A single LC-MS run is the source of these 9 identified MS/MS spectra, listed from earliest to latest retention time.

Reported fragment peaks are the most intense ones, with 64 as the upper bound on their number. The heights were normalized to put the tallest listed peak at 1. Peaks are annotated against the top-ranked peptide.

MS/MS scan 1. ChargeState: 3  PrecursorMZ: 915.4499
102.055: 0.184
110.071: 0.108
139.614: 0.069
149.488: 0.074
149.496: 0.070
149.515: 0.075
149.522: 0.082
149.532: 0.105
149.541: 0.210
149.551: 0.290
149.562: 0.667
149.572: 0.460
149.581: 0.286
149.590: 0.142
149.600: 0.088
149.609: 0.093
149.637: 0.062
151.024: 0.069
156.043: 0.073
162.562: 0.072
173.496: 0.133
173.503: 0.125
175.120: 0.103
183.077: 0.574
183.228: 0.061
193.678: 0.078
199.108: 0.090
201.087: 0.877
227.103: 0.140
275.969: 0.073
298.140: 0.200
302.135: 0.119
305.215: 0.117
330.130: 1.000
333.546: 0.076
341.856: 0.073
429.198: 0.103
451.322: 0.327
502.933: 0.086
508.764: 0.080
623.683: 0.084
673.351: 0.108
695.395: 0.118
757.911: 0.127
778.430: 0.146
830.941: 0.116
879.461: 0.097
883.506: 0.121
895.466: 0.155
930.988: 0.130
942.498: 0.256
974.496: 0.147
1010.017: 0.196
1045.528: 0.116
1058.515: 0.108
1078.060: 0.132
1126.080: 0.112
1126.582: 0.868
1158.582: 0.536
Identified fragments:
- 330.130: b3
- 201.087: b2
- 1126.582: y15-CH4SO²⁺
- 183.077: b2-H2O
- 1158.582: y15²⁺
- 451.322: y1
- 942.498: y11-CH4SO²⁺
- 298.140: int. PEA
- 1010.017: y12²⁺
- 102.055: a1
- 895.466: y9²⁺
- 974.496: y11²⁺
- 778.430: y4-CH4SO
- 227.103: int. PE
- 930.988: y10²⁺
- 757.911: y7-NH3²⁺
- 302.135: a3
- 695.395: y3
- 305.215: whole tag
- 830.941: y8²⁺
- 1045.528: y13²⁺
- 429.198: b4
- 199.108: int. PE-CO
Peptide: [Acetyl]-SAEVPEAASAEEQK[TMTpro]EM[Oxidation]EDK[TMTpro]
Probability correct: 99%
Mods: acetylation on the N-terminus, a TMTpro tag on K14, oxidation on M16 and a TMTpro tag on K19 | Bond coverage: 11 of 18

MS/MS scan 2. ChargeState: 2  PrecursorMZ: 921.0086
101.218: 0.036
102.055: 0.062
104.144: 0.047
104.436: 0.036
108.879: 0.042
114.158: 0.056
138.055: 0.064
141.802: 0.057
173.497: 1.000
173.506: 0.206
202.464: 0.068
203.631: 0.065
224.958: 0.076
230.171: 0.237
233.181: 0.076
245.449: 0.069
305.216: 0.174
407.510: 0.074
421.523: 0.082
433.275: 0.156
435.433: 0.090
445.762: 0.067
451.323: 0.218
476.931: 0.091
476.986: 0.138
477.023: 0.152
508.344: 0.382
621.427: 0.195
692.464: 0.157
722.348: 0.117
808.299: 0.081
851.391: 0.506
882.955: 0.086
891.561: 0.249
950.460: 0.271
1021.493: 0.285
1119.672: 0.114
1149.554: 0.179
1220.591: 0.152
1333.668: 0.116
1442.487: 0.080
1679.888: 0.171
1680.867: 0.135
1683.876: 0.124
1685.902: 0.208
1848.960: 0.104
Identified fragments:
- 851.391: b4
- 508.344: y2
- 1021.493: b6
- 950.460: b5
- 891.561: y6
- 451.323: y1
- 621.427: y3
- 1149.554: b7
- 305.216: whole tag
- 692.464: y4
- 433.275: b1
- 1220.591: b8
- 722.348: b3
- 1333.668: b9
- 1119.672: y8
- 102.055: imm(E)
Peptide: [TMTpro]-QC[Carbamidomethyl]EEVAQALGK[TMTpro]
Probability correct: 99%
Mods: a TMTpro tag on the N-terminus, carbamidomethylation on C2 and a TMTpro tag on K11 | Bond coverage: 9 of 10

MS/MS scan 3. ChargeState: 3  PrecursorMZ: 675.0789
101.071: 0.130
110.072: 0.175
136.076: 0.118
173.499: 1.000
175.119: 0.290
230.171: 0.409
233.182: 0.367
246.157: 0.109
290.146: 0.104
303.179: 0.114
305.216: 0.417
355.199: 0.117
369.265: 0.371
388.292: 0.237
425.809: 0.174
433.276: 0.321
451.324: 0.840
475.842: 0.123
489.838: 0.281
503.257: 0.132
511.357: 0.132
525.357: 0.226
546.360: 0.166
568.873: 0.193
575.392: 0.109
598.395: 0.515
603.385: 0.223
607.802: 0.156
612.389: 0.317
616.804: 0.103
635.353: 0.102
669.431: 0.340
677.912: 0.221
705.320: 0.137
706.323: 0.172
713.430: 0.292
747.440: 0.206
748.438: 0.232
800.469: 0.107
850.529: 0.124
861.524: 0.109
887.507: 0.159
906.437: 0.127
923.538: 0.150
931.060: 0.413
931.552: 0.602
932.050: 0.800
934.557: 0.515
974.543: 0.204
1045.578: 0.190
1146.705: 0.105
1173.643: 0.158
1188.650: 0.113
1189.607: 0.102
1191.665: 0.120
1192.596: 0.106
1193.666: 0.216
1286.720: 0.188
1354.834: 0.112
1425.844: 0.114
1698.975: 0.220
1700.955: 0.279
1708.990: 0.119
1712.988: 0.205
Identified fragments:
- 451.324: y1
- 598.395: y2
- 305.216: whole tag
- 369.265: b1²⁺
- 669.431: y3
- 612.389: b6²⁺
- 713.430: b8²⁺
- 489.838: b3²⁺
- 525.357: b4²⁺
- 603.385: b6-H2O²⁺
- 677.912: b7²⁺
- 974.543: y6
- 568.873: b5²⁺
- 1045.578: y7
- 1286.720: y9
- 425.809: b2²⁺
- 887.507: y5
- 1173.643: y8
- 101.071: imm(Q)
- 1425.844: b8
- 800.469: y4
- 635.353: y9-NH3²⁺
Peptide: [TMTpro]-K[TMTpro]IQASSMAFK[TMTpro]
Probability correct: 99%
Mods: a TMTpro tag on the N-terminus, a TMTpro tag on K1 and a TMTpro tag on K10 | Bond coverage: 9 of 9

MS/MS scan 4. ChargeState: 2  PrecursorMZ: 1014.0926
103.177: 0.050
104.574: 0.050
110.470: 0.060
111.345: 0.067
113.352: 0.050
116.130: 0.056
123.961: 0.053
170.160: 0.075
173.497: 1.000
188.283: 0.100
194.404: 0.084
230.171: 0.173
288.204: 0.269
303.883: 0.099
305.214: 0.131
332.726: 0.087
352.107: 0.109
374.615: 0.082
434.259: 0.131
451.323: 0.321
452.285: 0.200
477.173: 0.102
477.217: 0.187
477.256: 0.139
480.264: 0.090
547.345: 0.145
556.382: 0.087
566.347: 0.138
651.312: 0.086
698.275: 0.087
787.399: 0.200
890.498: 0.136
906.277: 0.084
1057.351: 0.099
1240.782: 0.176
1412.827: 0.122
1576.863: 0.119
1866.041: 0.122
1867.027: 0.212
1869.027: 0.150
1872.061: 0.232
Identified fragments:
- 451.323: y1
- 452.285: b1
- 787.399: b4
- 1240.782: y5
- 566.347: y2
- 305.214: whole tag
- 1412.827: y7
- 1576.863: b8
Peptide: [TMTpro]-FYGDLEK[TMTpro]DK[TMTpro]
Probability correct: 90%
Mods: a TMTpro tag on the N-terminus, a TMTpro tag on K7 and a TMTpro tag on K9 | Bond coverage: 5 of 8

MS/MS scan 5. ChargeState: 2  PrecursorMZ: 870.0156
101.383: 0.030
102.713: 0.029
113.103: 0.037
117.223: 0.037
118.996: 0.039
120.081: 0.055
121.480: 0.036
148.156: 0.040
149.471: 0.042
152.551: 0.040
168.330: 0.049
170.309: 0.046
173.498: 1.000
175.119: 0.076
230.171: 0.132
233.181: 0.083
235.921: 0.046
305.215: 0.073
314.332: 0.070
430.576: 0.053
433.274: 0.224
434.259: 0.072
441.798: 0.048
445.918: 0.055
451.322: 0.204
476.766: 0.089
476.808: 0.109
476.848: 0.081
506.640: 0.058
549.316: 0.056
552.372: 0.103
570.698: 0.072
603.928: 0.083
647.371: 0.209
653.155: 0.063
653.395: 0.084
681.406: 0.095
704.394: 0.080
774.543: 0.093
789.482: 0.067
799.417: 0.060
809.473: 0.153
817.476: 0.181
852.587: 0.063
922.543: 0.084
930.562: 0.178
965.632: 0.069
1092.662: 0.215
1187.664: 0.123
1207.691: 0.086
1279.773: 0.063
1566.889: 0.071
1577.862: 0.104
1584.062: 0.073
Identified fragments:
- 433.274: b1
- 1092.662: y7
- 647.371: b3
- 451.322: y1
- 817.476: b5
- 930.562: b6
- 809.473: y4
- 1187.664: b8
- 552.372: y2
- 681.406: y3
- 1207.691: y8
- 704.394: b4
- 305.215: whole tag
- 789.482: a5
Peptide: [TMTpro]-QVDGLIQETK[TMTpro]
Probability correct: 99%
Mods: a TMTpro tag on the N-terminus and a TMTpro tag on K10 | Bond coverage: 9 of 9

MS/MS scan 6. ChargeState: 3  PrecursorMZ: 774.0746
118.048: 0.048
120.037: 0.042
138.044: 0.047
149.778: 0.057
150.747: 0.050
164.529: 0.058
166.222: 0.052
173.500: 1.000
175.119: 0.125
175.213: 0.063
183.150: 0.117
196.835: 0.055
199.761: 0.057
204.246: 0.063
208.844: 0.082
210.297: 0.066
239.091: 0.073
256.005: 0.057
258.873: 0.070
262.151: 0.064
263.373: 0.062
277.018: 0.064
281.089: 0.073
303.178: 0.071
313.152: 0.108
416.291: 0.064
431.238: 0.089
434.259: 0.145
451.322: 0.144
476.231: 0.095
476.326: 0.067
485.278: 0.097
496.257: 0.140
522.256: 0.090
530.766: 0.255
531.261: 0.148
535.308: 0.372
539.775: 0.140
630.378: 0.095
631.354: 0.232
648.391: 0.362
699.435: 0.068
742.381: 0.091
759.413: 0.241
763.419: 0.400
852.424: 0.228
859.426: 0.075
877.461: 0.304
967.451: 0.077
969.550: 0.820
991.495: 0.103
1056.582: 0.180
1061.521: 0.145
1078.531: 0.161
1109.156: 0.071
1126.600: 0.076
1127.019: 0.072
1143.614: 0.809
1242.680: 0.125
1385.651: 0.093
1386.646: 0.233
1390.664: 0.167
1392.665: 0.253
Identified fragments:
- 969.550: y8
- 1143.614: y10
- 763.419: b4
- 535.308: b2
- 648.391: b3
- 877.461: b5
- 759.413: y6
- 631.354: y5
- 1056.582: y9
- 1078.531: b7
- 434.259: b1
- 1242.680: y11
- 175.119: y1
- 991.495: b6
- 485.278: y8²⁺
- 630.378: b3-H2O
- 742.381: y6-NH3
- 431.238: y3
- 303.178: y2
Peptide: [TMTpro]-ETIDNNSVSSPLQSLQQR
Probability correct: 99%
Mods: a TMTpro tag on the N-terminus | Bond coverage: 15 of 17

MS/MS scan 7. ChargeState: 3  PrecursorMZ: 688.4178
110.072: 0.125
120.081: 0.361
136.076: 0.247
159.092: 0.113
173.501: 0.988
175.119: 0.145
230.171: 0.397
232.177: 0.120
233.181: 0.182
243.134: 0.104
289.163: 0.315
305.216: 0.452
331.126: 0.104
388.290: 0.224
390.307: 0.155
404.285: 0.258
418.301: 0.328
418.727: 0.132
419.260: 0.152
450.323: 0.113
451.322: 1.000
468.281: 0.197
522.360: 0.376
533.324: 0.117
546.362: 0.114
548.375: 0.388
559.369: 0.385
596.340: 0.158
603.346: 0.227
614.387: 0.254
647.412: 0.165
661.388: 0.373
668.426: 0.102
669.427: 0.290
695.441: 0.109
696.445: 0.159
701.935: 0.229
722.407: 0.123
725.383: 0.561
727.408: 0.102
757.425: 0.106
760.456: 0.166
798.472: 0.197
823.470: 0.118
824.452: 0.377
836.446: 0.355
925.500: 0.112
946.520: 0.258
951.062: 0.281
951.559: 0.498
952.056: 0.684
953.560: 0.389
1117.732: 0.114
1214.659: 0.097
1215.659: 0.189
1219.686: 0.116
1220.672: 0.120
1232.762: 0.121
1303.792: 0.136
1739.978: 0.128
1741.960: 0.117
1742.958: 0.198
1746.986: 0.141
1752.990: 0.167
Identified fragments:
- 451.322: y1
- 305.216: whole tag
- 559.369: y4²⁺
- 661.388: b3
- 120.081: imm(F)
- 418.301: b1
- 946.520: b6
- 701.935: y7²⁺
- 760.456: b4
- 390.307: a1
- 1303.792: y6
- 1232.762: y5
- 1117.732: y4
- 546.362: b2
Peptide: [TMTpro]-LQDVADSFK[TMTpro]K[TMTpro]
Probability correct: 99%
Mods: a TMTpro tag on the N-terminus, a TMTpro tag on K9 and a TMTpro tag on K10 | Bond coverage: 7 of 9

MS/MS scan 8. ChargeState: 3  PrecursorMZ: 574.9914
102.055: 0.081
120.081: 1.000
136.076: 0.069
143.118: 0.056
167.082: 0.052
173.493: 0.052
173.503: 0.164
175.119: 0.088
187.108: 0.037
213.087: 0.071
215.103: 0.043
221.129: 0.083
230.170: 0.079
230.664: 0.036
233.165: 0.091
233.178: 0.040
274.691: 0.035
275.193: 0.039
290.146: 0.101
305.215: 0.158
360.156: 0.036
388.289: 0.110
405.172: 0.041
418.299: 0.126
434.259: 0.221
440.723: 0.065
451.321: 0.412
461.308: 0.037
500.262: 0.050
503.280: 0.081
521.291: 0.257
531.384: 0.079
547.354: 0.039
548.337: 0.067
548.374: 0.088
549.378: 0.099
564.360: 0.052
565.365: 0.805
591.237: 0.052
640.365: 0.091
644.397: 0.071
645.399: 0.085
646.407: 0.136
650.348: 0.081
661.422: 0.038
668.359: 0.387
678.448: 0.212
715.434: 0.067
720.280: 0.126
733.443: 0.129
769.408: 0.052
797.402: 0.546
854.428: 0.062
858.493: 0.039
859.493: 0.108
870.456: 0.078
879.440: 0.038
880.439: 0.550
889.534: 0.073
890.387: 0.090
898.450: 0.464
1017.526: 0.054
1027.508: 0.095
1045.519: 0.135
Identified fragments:
- 120.081: imm(F)
- 565.365: y2
- 880.439: b5-H2O
- 797.402: b4
- 898.450: b5
- 451.321: y1
- 668.359: b3
- 521.291: b2
- 434.259: b1
- 678.448: y3
- 305.215: whole tag
- 1045.519: b6
- 1027.508: b6-H2O
- 640.365: a3
- 102.055: imm(E)
- 503.280: b2-H2O
- 650.348: b3-H2O
- 870.456: a5
- 548.337: y2-NH3
- 1017.526: a6
- 769.408: a4
- 547.354: y2-H2O
- 661.422: y3-NH3
Peptide: [TMTpro]-ESFETFINK[TMTpro]
Probability correct: 99%
Mods: a TMTpro tag on the N-terminus and a TMTpro tag on K9 | Bond coverage: 8 of 8

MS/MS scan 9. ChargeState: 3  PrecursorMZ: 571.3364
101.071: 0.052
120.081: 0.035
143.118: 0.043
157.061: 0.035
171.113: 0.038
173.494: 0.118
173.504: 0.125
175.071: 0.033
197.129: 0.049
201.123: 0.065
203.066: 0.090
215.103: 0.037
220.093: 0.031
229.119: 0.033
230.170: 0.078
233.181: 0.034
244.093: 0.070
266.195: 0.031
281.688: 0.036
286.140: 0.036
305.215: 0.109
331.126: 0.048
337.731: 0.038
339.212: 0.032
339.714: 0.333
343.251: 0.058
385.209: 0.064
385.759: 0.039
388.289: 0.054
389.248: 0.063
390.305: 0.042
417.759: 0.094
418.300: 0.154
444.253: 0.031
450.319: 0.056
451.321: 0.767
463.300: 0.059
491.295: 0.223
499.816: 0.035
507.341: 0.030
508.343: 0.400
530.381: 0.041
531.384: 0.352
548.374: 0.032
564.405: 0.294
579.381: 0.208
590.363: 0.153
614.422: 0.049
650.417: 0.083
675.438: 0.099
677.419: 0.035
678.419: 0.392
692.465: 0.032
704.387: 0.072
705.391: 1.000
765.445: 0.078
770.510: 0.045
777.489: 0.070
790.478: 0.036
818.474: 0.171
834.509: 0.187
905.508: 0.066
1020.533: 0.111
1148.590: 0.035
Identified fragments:
- 705.391: b3
- 451.321: y1
- 564.405: y2
- 491.295: b1
- 818.474: b4
- 590.363: b2
- 1020.533: b6
- 305.215: whole tag
- 675.438: y3-NH3
- 203.066: int. SD
- 244.093: int. DQ
- 905.508: b5
- 201.123: int. IS
- 463.300: a1
- 101.071: imm(Q)
- 331.126: int. SDQ
- 215.103: int. VD
- 790.478: a4
- 1148.590: b7
- 175.071: int. SD-CO
- 229.119: int. DI
- 692.465: y3
Peptide: [TMTpro]-WVDISDQLK[TMTpro]
Probability correct: 99%
Mods: a TMTpro tag on the N-terminus and a TMTpro tag on K9 | Bond coverage: 8 of 8

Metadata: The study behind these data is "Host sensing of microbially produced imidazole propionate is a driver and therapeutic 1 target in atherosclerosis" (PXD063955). The sample comes from Mus musculus. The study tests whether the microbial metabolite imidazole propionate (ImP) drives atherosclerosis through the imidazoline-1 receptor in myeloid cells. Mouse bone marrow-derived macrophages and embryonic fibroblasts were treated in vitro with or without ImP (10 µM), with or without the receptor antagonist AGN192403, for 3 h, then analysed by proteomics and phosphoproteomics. The proteins underwent trypsin digestion. Run on Orbitrap Fusion, fragmented with HCD.